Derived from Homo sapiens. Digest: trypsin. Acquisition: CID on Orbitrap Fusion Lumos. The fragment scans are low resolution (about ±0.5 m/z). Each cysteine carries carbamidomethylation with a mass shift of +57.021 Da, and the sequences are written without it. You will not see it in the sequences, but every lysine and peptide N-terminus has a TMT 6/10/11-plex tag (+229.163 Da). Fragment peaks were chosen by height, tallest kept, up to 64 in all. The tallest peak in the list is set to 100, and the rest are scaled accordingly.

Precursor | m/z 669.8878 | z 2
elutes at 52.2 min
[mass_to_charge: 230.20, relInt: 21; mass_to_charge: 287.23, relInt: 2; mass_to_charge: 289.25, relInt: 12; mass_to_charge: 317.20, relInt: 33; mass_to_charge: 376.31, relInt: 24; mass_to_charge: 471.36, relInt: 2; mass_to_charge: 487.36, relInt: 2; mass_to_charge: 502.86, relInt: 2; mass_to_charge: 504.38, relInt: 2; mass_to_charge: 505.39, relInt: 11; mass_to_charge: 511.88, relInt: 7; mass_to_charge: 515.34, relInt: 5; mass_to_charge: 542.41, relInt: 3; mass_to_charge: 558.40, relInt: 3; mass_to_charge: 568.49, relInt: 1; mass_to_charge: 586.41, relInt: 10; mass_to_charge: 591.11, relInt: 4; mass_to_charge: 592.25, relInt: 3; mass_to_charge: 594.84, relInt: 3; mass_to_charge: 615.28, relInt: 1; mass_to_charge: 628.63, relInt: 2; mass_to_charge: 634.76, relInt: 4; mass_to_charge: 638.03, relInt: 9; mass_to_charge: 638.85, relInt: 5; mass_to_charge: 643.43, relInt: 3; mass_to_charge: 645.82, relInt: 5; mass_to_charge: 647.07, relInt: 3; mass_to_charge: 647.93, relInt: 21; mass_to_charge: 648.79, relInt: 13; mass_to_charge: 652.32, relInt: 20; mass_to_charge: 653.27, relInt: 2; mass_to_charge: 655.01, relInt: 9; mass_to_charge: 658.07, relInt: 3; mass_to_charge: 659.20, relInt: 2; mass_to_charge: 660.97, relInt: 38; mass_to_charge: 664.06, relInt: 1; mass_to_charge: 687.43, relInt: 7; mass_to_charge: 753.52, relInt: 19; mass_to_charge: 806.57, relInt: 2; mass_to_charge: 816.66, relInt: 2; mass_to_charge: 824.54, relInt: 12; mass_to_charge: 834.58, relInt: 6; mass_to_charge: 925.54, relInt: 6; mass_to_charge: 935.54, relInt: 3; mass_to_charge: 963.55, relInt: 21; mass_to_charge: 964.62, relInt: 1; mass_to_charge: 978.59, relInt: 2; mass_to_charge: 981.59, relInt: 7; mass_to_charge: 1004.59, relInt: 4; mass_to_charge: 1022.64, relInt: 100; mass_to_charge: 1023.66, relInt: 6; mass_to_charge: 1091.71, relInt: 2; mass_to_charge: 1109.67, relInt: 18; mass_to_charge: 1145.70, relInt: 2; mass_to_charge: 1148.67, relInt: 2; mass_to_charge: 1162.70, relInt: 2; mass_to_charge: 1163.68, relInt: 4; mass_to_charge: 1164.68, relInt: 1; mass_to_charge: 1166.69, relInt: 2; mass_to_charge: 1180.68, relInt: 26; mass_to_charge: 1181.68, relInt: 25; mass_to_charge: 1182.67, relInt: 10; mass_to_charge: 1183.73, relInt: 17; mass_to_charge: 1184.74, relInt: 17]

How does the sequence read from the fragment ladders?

Neutral precursor mass: 1337.761 Da, from m/z 669.8878 at charge 2+.

The y series is read from the C-terminus and starts from water plus a proton (19.018):
y1 376.31: +357.29 = K(+229.16)
y2 505.39: +129.08 = E
y3 652.32: +146.93 = F
y4 753.52: +101.20 = T
y5 824.54: +71.02 = A
y6 925.54: +101.00 = T
y7 1022.64: +97.10 = P
Last y ion to MH+: 316.13 = S with the terminal +229.16

We read the b series from the N-terminus, starting from a proton (1.007):
b1 317.20: +316.19 = S with the terminal +229.16
b3 515.34: +198.14 = a gap, perhaps P + T, or V + V
b4 586.41: +71.07 = A
b5 687.43: +101.02 = T
b6 834.58: +147.15 = F
b7 963.55: +128.97 = E
From the final b ion to the full peptide (MH+, water subtracted): 357.21 = K(+229.16)

Matched peptide: SPTATFEK. Calculated mass: 1337.760 Da.

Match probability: 99%
Identified fragments: a1 (289.25); b1 (317.20); y1 (376.31); y2 (505.39); y7(2+) (511.88); b3 (515.34); a4 (558.40); b4 (586.41); y3 (652.32); y3 iso1 (653.27); precursor-H2O(2+) (660.97); b5 (687.43); y4 (753.52); y5 (824.54); b6 (834.58); y6 (925.54); a7 (935.54); b7 (963.55); b7 iso1 (964.62); y7-H2O (1004.59); y7 (1022.64); y7 iso1 (1023.66)